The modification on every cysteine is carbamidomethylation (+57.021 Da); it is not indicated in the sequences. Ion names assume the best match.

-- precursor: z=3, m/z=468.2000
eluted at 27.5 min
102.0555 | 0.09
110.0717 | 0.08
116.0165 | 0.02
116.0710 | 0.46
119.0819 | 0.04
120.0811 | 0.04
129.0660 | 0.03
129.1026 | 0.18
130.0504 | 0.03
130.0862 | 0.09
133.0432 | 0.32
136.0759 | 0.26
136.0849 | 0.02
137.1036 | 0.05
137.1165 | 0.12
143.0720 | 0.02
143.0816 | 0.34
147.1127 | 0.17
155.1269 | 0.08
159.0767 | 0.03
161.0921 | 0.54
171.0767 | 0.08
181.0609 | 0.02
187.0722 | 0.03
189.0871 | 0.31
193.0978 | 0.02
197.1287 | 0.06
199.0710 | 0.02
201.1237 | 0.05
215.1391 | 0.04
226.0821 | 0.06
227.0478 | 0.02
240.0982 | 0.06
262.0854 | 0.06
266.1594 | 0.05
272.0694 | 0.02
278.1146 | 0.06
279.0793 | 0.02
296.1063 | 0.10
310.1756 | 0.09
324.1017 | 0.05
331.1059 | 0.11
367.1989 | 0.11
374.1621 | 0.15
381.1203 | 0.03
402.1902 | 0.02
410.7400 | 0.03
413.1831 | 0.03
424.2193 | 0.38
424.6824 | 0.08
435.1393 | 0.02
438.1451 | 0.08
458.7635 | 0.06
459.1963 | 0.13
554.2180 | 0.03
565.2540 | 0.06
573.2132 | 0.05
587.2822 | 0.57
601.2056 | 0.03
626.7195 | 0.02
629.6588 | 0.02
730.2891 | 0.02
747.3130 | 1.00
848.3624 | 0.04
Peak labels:
* 147.1127 = y1 +K
* 310.1756 = y2 +Y
* 367.1989 = y3 +G
* 424.2193 = y4 +G
* 587.2822 = y5 +Y
* 747.3130 = y6 +C
* 374.1621 = y6++
* 848.3624 = y7 +T
* 424.6824 = y7++
* 129.1026 = y1-H2O
* 130.0862 = y1-NH3
* 730.2891 = y6-NH3
* 459.1963 = y8-H2O++
* 161.0921 = ST-CO internal
* 171.0767 = ST-H2O internal
* 189.0871 = ST internal
* 262.0854 = TC internal
* 278.1146 = YGG internal
* 296.1063 = CY-CO internal
* 324.1017 = CY internal
* 381.1203 = CYG internal
* 438.1451 = CYGG internal
* 110.0717 = imm H
* 133.0432 = imm C(cam)
* 136.0759 = imm Y
Putative IDs:
* (+43.01)-HMRSTCYGGYK - 0.90
Mods: carbamylation on the N-terminus; Precursor mass error: -9.7 ppm; Explained intensity: 68%; Protein: Fibrillin-1 (FBN1, P35555); Location: 656-666; Organism: Homo sapiens

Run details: The biological source of the sample is Homo sapiens. The sample: material: formalin-fixed paraffin-embedded tumor tissue; clinical group: diffuse large B-cell lymphoma; mixed: patient tumor and super-SILAC cell line standard; extract: tryptic peptides, strong anion exchange fractionation. Frag. method: HCD.